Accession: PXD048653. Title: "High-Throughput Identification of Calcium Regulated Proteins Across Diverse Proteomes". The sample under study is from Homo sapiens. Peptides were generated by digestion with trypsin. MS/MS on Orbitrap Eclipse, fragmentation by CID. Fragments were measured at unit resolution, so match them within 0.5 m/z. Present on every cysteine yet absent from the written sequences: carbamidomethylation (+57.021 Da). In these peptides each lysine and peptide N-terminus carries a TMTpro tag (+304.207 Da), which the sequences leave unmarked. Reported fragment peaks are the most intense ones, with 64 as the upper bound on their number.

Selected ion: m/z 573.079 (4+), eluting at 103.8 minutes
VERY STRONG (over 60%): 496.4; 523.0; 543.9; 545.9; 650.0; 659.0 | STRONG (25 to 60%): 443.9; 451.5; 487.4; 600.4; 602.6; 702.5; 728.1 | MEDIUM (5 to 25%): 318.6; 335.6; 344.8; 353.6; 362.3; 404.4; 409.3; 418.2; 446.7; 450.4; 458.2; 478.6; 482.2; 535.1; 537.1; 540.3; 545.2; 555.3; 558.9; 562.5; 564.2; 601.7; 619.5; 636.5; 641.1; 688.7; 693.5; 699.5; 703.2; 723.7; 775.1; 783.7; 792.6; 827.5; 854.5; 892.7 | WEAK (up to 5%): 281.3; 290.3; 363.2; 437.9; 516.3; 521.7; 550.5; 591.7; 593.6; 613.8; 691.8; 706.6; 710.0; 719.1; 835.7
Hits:
1. VNTSEGVVLLSYSGQK, probability 99%
Modifications: only the fixed ones
Calculated monoisotopic mass: 2288.2873 Da
Intensity explained: 60%
Organism: Homo sapiens
Observed mass: 2288.287 Da
Residues the ladder does not order: N2-T3, G14-Q15
Explained peaks: y1+ = 451.5, y3+ = 636.5, y4+ = 723.7, y4++ = 362.3, y5++ = 443.9, y6++ = 487.4, y7++ = 543.9, y8++ = 600.4, y9++ = 650.0, y10++ = 699.5, y11++ = 728.1, y12++ = 792.6, b1+ = 404.4, b3+ = 619.5, b5+ = 835.7, b6+ = 892.7, b8++ = 545.9, b9++ = 602.6, b10++ = 659.0, b11++ = 702.5, b11-H2O++ = 693.5, b12-H2O++ = 775.1